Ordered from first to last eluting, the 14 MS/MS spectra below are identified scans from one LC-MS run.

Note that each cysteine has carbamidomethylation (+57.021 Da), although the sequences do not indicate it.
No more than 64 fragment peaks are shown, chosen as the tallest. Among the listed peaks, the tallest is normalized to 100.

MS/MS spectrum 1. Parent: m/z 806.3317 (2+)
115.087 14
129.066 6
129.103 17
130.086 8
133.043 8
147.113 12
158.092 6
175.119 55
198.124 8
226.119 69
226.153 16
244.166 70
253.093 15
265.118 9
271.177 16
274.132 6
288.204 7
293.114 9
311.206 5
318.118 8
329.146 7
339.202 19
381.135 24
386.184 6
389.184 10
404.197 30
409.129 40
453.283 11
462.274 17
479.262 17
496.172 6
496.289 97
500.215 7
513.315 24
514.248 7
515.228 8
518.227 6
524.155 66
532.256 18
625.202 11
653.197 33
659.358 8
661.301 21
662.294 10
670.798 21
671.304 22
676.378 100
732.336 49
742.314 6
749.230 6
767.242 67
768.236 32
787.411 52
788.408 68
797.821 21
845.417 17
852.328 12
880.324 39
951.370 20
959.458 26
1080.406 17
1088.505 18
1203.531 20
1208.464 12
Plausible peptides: {"[-17.0265]-QCHDENIAEQCPK": "confident, 99%"}
Fragment annotation: 244.166 (y2) | 767.242 (b6) | 524.155 (b4) | 732.336 (y6) | 409.129 (b3) | 880.324 (b7) | 653.197 (b5) | 404.197 (y3) | 959.458 (y8) | 381.135 (a3) | 671.304 (y11 2+ isotope) | 797.821 (prec-NH3 2+) | 670.798 (y11 2+) | 661.301 (y5) | 951.370 (b8) | 1203.531 (y10) | 1088.505 (y9) | 532.256 (y4) | 845.417 (y7) | 1080.406 (b9) | 129.103 (y1-H2O) | 226.153 (y2-H2O) | 253.093 (internal HD) | 147.113 (y1) | 852.328 (a7) | 1208.464 (b10) | 625.202 (a5) | 130.086 (y1-NH3) | 515.228 (y4-NH3) | 133.043 (imm(C(cam))) | 514.248 (y4-H2O) | 329.146 (internal AEQ) | 749.230 (b6-H2O) | 386.184 (y3-H2O)

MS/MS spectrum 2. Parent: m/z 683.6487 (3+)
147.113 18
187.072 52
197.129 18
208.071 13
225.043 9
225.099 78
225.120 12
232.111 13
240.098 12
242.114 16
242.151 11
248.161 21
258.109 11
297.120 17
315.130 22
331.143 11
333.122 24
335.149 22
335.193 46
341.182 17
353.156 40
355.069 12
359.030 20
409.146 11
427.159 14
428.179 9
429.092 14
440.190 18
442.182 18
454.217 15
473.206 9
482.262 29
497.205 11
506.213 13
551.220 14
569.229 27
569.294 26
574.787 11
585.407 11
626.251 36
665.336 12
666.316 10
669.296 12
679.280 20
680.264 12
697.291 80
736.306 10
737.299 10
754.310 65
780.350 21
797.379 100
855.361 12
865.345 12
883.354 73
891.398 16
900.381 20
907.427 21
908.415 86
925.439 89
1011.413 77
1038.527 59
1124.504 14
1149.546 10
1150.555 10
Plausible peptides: {"SHQSEGAGEQIQNNSFSTK": "confident, 99%"}
Fragment annotation: 797.379 (y7) | 925.439 (y8) | 908.415 (y8-NH3) | 697.291 (b7) | 225.099 (b2) | 1011.413 (b10) | 883.354 (b9) | 754.310 (b8) | 1038.527 (y9) | 187.072 (internal EG) | 335.193 (y3) | 353.156 (b3) | 626.251 (b6) | 482.262 (y4) | 569.229 (b5) | 569.294 (y5) | 335.149 (b3-H2O) | 315.130 (internal GEQ) | 780.350 (y7-NH3) | 907.427 (y8-H2O) | 248.161 (y2) | 679.280 (b7-H2O) | 440.190 (b4) | 442.182 (b9 2+) | 147.113 (y1) | 297.120 (internal GEQ-H2O) | 454.217 (y8-H2O 2+) | 1124.504 (b11) | 551.220 (b5-H2O) | 506.213 (b10 2+) | 855.361 (a9) | 669.296 (a7) | 865.345 (b9-H2O) | 240.098 (internal EQ-H2O) | 680.264 (b7-NH3) | 497.205 (b10-H2O 2+) | 258.109 (internal EQ) | 242.151 (internal QI) | 574.787 (y10-H2O 2+) | 1150.555 (y10-NH3 isotope) | 1149.546 (y10-NH3) | 666.316 (y6-NH3) | 736.306 (b8-H2O)

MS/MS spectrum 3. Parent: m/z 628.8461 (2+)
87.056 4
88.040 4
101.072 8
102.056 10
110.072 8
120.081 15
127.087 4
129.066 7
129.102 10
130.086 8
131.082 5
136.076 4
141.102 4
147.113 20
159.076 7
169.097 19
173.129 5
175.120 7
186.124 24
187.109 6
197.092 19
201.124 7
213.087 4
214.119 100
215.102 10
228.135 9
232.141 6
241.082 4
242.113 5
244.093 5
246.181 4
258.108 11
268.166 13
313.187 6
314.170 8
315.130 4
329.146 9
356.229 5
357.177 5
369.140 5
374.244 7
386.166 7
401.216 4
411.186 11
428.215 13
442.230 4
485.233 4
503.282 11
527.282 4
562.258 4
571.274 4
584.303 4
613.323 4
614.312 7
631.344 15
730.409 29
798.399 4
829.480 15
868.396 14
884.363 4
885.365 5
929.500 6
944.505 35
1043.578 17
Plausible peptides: {"VNVDVVQEQVK": "confident, 99%"}
Fragment annotation: 214.119 (b2) | 944.505 (y8) | 730.409 (y6) | 186.124 (a2) | 147.113 (y1) | 197.092 (b2-NH3) | 1043.578 (y9) | 829.480 (y7) | 631.344 (y5) | 428.215 (b4) | 258.108 (internal QE) | 411.186 (b4-NH3) | 503.282 (y4) | 215.102 (internal VD) | 102.056 (imm(E)) | 129.102 (y1-H2O) | 228.135 (internal VQ) | 329.146 (internal NVD) | 130.086 (y1-NH3) | 314.170 (internal VDV) | 101.072 (imm(Q)) | 386.166 (internal QEQ) | 614.312 (y5-NH3) | 374.244 (y3) | 313.187 (b3) | 187.109 (internal VD-CO) | 356.229 (y3-H2O) | 357.177 (internal VQE) | 527.282 (b5) | 442.230 (internal DVVQ) | 246.181 (y2) | 88.040 (imm(D)) | 87.056 (imm(N)) | 485.233 (internal VQEQ)

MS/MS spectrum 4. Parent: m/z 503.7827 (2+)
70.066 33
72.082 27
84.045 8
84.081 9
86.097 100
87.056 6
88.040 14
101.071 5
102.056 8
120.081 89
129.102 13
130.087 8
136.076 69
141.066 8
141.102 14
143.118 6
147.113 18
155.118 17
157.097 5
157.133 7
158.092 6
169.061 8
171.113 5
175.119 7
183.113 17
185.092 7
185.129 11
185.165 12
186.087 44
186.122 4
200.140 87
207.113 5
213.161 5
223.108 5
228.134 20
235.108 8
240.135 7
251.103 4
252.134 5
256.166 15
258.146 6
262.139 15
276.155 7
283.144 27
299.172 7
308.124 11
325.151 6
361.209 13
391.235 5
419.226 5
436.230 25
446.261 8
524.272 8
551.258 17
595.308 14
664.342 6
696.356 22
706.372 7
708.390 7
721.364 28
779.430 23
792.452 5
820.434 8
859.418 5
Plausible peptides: {"NIAIAYVDK": "confident, 99%"}
Fragment annotation: 86.097 (imm(L/I)) | 200.140 (a2) | 136.076 (imm(Y)) | 72.082 (imm(V)) | 779.430 (y7) | 228.134 (b2) | 147.113 (y1) | 262.139 (y2) | 256.166 (internal AIA) | 88.040 (imm(D)) | 595.308 (y5) | 129.102 (y1-H2O) | 361.209 (y3) | 185.129 (internal IA) | 84.081 (imm(K-NH3)) | 524.272 (y4) | 235.108 (internal AY) | 130.087 (y1-NH3) | 708.390 (y6) | 299.172 (b3) | 157.133 (internal IA-CO) | 87.056 (a1) | 207.113 (internal AY-CO) | 419.226 (internal AIAY)

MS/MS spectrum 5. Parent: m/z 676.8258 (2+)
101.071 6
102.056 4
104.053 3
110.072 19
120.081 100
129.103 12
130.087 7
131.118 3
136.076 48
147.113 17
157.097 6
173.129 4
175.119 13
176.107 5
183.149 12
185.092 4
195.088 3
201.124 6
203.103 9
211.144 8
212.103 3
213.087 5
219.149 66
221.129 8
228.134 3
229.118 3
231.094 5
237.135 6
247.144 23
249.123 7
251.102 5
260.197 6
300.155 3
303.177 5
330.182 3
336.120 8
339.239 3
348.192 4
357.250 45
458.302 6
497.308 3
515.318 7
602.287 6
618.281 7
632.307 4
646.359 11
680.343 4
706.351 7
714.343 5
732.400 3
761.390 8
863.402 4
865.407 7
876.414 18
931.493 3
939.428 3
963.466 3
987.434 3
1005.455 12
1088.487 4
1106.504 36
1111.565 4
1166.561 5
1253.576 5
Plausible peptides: {"VFTEDDMGTPLK": "confident, 99%"}
Fragment annotation: 120.081 (imm(F)) | 219.149 (a2) | 357.250 (y3) | 1106.504 (y10) | 247.144 (b2) | 876.414 (y8) | 147.113 (y1) | 1005.455 (y9) | 183.149 (internal PL-CO) | 129.103 (y1-H2O) | 646.359 (y6) | 211.144 (internal PL) | 761.390 (y7) | 221.129 (internal FT-CO) | 515.318 (y5) | 618.281 (y11-H2O 2+) | 249.123 (internal FT) | 130.087 (y1-NH3) | 458.302 (y4) | 260.197 (y2) | 1253.576 (y11) | 1088.487 (y10-H2O) | 348.192 (b3) | 102.056 (imm(E)) | 104.053 (imm(M)) | 339.239 (y3-H2O) | 497.308 (y5-H2O) | 330.182 (b3-H2O)

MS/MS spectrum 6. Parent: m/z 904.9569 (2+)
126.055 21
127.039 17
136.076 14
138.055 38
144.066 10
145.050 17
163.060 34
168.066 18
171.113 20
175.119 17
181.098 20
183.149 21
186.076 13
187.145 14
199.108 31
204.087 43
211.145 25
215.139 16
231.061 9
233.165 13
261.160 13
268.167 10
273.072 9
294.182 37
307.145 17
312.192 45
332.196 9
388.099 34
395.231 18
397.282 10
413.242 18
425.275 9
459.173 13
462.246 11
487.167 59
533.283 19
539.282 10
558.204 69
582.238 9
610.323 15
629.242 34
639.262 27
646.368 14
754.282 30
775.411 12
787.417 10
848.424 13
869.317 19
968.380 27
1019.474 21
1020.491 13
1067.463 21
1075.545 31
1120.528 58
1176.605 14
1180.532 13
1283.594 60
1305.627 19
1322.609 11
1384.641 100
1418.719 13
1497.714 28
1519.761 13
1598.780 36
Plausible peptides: {"IPTITYTDEEIATWR": "confident, 99%"}
Fragment annotation: 1384.641 (y11) | 1283.594 (y10) | 1120.528 (y9) | 312.192 (b3) | 294.182 (b3-H2O) | 1598.780 (y13) | 1497.714 (y12) | 211.145 (b2) | 1019.474 (y8) | 183.149 (a2) | 533.283 (y4) | 413.242 (internal PTIT) | 175.119 (y1) | 646.368 (y5) | 136.076 (imm(Y)) | 775.411 (y6) | 462.246 (y3) | 397.282 (a4) | 425.275 (b4)

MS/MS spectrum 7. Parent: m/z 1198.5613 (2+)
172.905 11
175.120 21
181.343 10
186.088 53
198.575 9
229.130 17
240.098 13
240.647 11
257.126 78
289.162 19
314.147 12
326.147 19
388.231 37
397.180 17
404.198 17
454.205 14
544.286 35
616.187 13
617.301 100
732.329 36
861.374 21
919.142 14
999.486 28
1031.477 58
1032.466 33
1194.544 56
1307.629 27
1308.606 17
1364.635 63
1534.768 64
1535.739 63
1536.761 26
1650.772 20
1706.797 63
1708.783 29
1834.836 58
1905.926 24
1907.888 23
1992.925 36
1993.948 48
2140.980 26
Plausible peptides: {"NAAFSAGAGDGLGLYGLEDGGDVNR": "confident, 99%"}
Fragment annotation: 617.301 (y6) | 257.126 (b3) | 1534.768 (y15) | 1706.797 (y17) | 1535.739 (b17) | 1364.635 (y13) | 1834.836 (y19) | 1031.477 (y10) | 1194.544 (y11) | 186.088 (b2) | 388.231 (y3) | 732.329 (y7) | 1992.925 (y21) | 1032.466 (b12) | 1307.629 (y12) | 1905.926 (y20) | 861.374 (y8) | 175.120 (y1) | 289.162 (y2) | 404.198 (b4) | 229.130 (a3) | 240.098 (b3-NH3)

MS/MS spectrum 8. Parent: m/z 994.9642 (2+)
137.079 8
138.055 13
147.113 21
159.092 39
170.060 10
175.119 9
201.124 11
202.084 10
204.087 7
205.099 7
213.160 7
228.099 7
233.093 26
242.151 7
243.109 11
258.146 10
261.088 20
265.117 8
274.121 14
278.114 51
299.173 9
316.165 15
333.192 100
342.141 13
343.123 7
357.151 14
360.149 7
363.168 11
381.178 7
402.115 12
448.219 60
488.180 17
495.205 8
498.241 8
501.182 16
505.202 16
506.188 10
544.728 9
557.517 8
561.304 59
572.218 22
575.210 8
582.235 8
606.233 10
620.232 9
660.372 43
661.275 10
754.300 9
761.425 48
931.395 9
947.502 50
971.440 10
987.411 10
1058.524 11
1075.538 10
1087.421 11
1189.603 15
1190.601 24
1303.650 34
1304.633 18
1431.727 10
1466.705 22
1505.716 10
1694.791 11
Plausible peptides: {"YNSGTYNNQWTVLDWK": "confident, 99%"}
Fragment annotation: 333.192 (y2) | 448.219 (y3) | 561.304 (y4) | 278.114 (b2) | 947.502 (y7) | 761.425 (y6) | 660.372 (y5) | 159.092 (imm(W)) | 1303.650 (y10) | 1466.705 (y11) | 147.113 (y1) | 261.088 (b2-NH3) | 505.202 (b5-H2O) | 316.165 (y2-NH3) | 1189.603 (y9) | 357.151 (internal NNQ) | 1694.791 (y14-NH3) | 243.109 (internal NQ) | 1058.524 (y8-NH3) | 201.124 (internal TV) | 202.084 (internal NS) | 506.188 (b5-NH3) | 265.117 (internal TY) | 360.149 (internal NSGT) | 213.160 (internal VL)

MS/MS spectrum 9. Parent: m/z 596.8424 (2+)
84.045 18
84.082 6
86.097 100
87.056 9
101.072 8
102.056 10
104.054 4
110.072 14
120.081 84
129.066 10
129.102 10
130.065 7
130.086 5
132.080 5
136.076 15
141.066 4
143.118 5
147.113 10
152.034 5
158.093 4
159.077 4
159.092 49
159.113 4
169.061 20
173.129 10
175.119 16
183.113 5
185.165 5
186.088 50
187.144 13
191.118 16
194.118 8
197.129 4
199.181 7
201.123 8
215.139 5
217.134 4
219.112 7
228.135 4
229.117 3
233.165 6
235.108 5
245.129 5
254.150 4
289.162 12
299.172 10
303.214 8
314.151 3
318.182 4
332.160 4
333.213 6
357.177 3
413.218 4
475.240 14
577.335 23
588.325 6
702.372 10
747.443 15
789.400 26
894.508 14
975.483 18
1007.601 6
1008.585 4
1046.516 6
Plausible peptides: {"GQLFGLPFSVK": "confident, 99%"}
Fragment annotation: 86.097 (imm(L/I)) | 120.081 (imm(F)) | 186.088 (b2) | 577.335 (y5) | 169.061 (b2-NH3) | 84.045 (imm(Q-NH3)) | 747.443 (y7) | 894.508 (y8) | 129.102 (y1-H2O) | 147.113 (y1) | 299.172 (b3) | 101.072 (imm(Q)) | 588.325 (prec-NH3 2+) | 333.213 (y3) | 84.082 (imm(K-NH3)) | 1007.601 (y9) | 130.086 (y1-NH3) | 245.129 (internal PF) | 235.108 (internal FS) | 158.093 (a2) | 332.160 (internal PFS) | 217.134 (internal PF-CO) | 318.182 (internal LFG) | 314.151 (internal PFS-H2O)
Looks chimeric with: FAWSNLWGGR/2 at m/z 597.30, with 175.119 (y1) | 219.112 (b2) | 289.162 (y3) | 475.240 (y4) | 702.372 (y6) | 789.400 (y7) | 975.483 (y8) | 1046.516 (y9)

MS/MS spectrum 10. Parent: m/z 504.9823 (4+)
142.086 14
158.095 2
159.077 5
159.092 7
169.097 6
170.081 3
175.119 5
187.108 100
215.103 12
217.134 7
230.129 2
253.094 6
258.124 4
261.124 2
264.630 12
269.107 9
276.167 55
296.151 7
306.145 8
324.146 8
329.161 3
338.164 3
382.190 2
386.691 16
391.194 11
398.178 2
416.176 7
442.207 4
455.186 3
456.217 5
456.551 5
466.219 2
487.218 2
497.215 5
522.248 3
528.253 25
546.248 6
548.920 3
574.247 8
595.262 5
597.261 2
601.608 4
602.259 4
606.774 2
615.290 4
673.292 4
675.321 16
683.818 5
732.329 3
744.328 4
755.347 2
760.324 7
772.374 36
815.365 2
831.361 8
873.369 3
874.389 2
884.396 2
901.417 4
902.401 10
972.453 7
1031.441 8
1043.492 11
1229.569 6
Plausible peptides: {"DVSAFMHWAAEPFHDTR": "confident, 99%"}
Fragment annotation: 187.108 (a2) | 276.167 (y2) | 772.374 (y6) | 528.253 (y4) | 386.691 (y6 2+) | 675.321 (y5) | 215.103 (b2) | 264.630 (y4 2+) | 1043.492 (y9) | 391.194 (y3) | 269.107 (internal MH) | 306.145 (internal SAF) | 324.146 (internal HW) | 416.176 (internal FMH) | 159.092 (imm(W)) | 972.453 (y8) | 296.151 (internal HW-CO) | 1229.569 (y10) | 253.094 (internal HD) | 159.077 (internal SA) | 175.119 (y1) | 683.818 (y11 2+) | 497.215 (internal PFHD) | 456.551 (y11 3+ isotope) | 456.217 (y11 3+) | 901.417 (y7) | 615.290 (y10 2+) | 442.207 (y7-H2O 2+) | 601.608 (y15 3+) | 258.124 (internal WA) | 602.259 (internal FMHW) | 455.186 (internal MHW) | 329.161 (y5-H2O 2+) | 548.920 (y13 3+) | 522.248 (y9 2+) | 338.164 (y5 2+) | 230.129 (internal WA-CO) | 884.396 (y7-NH3) | 158.095 (y1-NH3) | 466.219 (internal HWAA) | 606.774 (y10-NH3 2+) | 755.347 (y6-NH3) | 382.190 (internal PFH)

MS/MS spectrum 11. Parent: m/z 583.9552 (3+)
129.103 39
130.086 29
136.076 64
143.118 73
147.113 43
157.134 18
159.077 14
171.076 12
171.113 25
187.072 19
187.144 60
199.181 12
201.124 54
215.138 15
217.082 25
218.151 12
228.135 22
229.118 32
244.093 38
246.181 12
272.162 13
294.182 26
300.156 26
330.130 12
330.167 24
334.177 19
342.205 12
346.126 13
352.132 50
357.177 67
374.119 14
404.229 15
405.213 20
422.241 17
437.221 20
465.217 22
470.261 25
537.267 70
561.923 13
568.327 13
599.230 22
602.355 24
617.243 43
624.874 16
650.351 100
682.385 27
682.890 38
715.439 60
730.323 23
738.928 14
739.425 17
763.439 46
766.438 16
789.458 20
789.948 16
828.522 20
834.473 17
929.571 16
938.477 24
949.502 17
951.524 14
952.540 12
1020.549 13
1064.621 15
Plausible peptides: {"TDEEAALADALIDQFK": "confident, 99%"}
Fragment annotation: 650.351 (y5) | 537.267 (y4) | 357.177 (internal IDQ) | 763.439 (y6) | 147.113 (y1) | 617.243 (b6) | 129.103 (y1-H2O) | 130.086 (y1-NH3) | 300.156 (internal LAD) | 294.182 (y2) | 470.261 (internal LIDQ) | 217.082 (b2) | 730.323 (b7) | 599.230 (b6-H2O) | 405.213 (y3-NH3) | 949.502 (y8) | 422.241 (y3) | 834.473 (y7) | 404.229 (y3-H2O) | 374.119 (internal DEE) | 346.126 (b3) | 342.205 (internal LID) | 330.130 (internal EEA)

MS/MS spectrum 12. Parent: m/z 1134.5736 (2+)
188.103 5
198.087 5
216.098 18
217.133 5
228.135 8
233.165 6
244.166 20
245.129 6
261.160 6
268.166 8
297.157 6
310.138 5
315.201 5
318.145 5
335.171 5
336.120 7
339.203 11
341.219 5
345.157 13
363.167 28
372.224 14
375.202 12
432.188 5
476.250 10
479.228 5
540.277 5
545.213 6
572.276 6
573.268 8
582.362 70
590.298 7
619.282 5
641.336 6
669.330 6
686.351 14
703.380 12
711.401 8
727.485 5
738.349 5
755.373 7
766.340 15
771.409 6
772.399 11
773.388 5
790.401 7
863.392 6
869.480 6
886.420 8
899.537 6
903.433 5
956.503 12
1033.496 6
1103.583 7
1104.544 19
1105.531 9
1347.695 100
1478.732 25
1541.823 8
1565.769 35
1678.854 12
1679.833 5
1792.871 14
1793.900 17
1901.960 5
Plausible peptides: {"NTFLNLSMPFFSSAEPIGAPK": "confident, 99%"}
Fragment annotation: 1347.695 (y13) | 582.362 (y6) | 1565.769 (y15) | 363.167 (b3) | 1478.732 (y14) | 244.166 (y2) | 216.098 (b2) | 1792.871 (y17) | 686.351 (b6-NH3) | 372.224 (y4) | 345.157 (b3-H2O) | 956.503 (y10) | 375.202 (internal FLN) | 703.380 (b6) | 1678.854 (y16) | 339.203 (internal PIGA) | 772.399 (b7-H2O) | 476.250 (b4) | 228.135 (internal LN) | 268.166 (internal PIG) | 711.401 (y7) | 573.268 (b5-NH3) | 1103.583 (y11) | 590.298 (b5) | 790.401 (b7) | 233.165 (internal FL-CO) | 869.480 (y9) | 245.129 (internal PF) | 572.276 (b5-H2O) | 261.160 (internal FL) | 198.087 (b2-H2O) | 335.171 (a3) | 773.388 (b7-NH3) | 217.133 (internal PF-CO) | 479.228 (internal PFFS) | 341.219 (internal LNL) | 315.201 (y3) | 903.433 (b8-H2O) | 188.103 (a2)

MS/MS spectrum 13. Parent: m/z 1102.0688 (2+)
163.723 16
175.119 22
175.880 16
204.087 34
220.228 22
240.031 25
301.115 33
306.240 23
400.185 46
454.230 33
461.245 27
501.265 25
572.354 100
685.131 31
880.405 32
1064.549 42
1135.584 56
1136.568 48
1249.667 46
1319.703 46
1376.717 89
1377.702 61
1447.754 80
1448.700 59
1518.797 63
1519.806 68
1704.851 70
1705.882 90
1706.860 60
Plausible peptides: {"VGENVWAAGAIATFEDGVLGAR": "fairly confident, 90%"}
Fragment annotation: 572.354 (y6) | 1376.717 (y14) | 1447.754 (y15) | 1704.851 (y17) | 1519.806 (y16 isotope) | 1518.797 (y16) | 1135.584 (y11) | 1319.703 (y13) | 400.185 (b4) | 1064.549 (y10) | 301.115 (internal GEN) | 175.119 (y1)

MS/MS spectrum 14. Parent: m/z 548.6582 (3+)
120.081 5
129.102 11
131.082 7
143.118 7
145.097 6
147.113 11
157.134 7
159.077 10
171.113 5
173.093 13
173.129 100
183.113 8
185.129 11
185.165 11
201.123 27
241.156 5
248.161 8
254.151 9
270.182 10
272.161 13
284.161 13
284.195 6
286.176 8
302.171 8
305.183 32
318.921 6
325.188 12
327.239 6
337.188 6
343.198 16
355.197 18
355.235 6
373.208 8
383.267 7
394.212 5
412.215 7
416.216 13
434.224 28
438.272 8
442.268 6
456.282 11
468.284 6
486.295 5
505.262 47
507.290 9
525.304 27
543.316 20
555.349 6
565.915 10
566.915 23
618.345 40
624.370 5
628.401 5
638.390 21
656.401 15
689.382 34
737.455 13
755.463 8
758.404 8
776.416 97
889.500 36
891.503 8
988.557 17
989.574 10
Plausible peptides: {"SLTALGIVISALAEGTK": "confident, 99%"}
Fragment annotation: 173.129 (a2) | 776.416 (y8) | 505.262 (y5) | 618.345 (y6) | 889.500 (y9) | 689.382 (y7) | 305.183 (y3) | 434.224 (y4) | 201.123 (b2) | 525.304 (b6-H2O) | 638.390 (b7-H2O) | 543.316 (b6) | 355.197 (b4-H2O) | 343.198 (internal TALG) | 656.401 (b7) | 284.161 (b3-H2O) | 737.455 (b8-H2O) | 173.093 (internal TA) | 272.161 (internal ISA) | 416.216 (y4-H2O) | 185.129 (internal AL) | 129.102 (y1-H2O) | 147.113 (y1) | 159.077 (internal SA) | 270.182 (internal GIV) | 254.151 (internal ISA-H2O) | 302.171 (b3) | 758.404 (y8-H2O) | 755.463 (b8) | 183.113 (b2-H2O) | 373.208 (b4) | 286.176 (internal LTA) | 248.161 (y2) | 131.082 (internal SA-CO) | 157.134 (internal AL-CO) | 143.118 (internal LG-CO) | 383.267 (internal LGIV) | 468.284 (b5-H2O) | 145.097 (internal TA-CO) | 284.195 (internal LGI) | 355.235 (internal ALGI) | 486.295 (b5) | 628.401 (a7) | 171.113 (internal LG)

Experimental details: The digesting enzyme was trypsin. Fragmentation = HCD.